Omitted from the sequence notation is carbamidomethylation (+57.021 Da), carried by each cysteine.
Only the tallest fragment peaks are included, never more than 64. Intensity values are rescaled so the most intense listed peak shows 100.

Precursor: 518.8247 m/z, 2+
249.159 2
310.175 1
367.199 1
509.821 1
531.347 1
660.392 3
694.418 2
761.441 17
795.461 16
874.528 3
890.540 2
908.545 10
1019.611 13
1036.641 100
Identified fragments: y2 +YK = 310.175, y3 +G = 367.199, y5 +LK(hib) = 694.418, y6 +T = 795.461, y7 +L = 908.545, b7 = 890.540, p-H2O^2 = 509.821, p = 1036.641
Proposed peptides:
  KLTLK(hib)GYK - 85%
Modified residues: hydroxyisobutyrylation on K5 | Calculated mass: 1035.6328 Da | Explained intensity: 78% | Bonds covered: 6 of 7 | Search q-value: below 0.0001 | Organism: Mus musculus | Precursor neutral mass: 1035.635 Da | Order not fixed by the main ion series: L4-K5

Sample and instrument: The sample was taken from Mus musculus. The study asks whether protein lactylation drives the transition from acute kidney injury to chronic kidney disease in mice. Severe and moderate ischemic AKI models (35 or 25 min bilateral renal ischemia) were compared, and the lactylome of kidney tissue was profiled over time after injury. The sample: material: kidney. For digestion, trypsin was used. The instrument used was timsTOF Pro. Fragment m/z values are singly charged equivalents where a charge could be assigned, and as recorded otherwise.